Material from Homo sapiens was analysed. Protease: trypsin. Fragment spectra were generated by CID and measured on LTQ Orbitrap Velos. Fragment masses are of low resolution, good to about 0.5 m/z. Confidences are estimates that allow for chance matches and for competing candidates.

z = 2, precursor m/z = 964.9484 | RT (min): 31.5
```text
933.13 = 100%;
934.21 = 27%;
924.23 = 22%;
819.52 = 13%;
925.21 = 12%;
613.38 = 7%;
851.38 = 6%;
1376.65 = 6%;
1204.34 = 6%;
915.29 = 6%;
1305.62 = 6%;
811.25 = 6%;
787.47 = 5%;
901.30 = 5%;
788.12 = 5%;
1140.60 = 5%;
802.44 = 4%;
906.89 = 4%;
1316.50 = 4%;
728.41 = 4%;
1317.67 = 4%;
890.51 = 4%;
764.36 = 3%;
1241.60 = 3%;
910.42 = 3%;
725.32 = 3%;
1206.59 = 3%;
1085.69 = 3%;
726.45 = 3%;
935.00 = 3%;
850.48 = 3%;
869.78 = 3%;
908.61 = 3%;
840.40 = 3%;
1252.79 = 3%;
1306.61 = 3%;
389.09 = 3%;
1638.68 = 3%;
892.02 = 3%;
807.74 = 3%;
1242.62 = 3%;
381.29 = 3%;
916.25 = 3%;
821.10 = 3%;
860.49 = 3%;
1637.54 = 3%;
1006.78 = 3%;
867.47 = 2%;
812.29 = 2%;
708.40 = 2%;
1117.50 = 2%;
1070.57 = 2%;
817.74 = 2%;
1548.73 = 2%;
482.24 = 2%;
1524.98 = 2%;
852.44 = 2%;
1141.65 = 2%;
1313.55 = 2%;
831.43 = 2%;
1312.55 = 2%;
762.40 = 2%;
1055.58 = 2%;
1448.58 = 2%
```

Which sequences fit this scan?
YKNFATSNKM[Oxidation]DMTFSK
Confidence: very high

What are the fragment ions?
381.29 y3 | 482.24 y4 | 613.38 y5 | 708.40 b6-NH3 | 725.32 b6 | 728.41 y6 | 762.40 y13++ | 819.52 y14++ | 1117.50 y9 | 1305.62 y11 | 1306.61 y11 M+1 | 1316.50 b11 | 1317.67 b11 M+1 | 1376.65 y12 | 1548.73 b13

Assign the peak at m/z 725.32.
That peak, m/z 725.32, is b6: the first 6 residues (YKNFAT), charge 1+.

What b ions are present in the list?
b6, b11 and b13.

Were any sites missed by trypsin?
Cleavage was missed after K2 and K9, for a total of 2.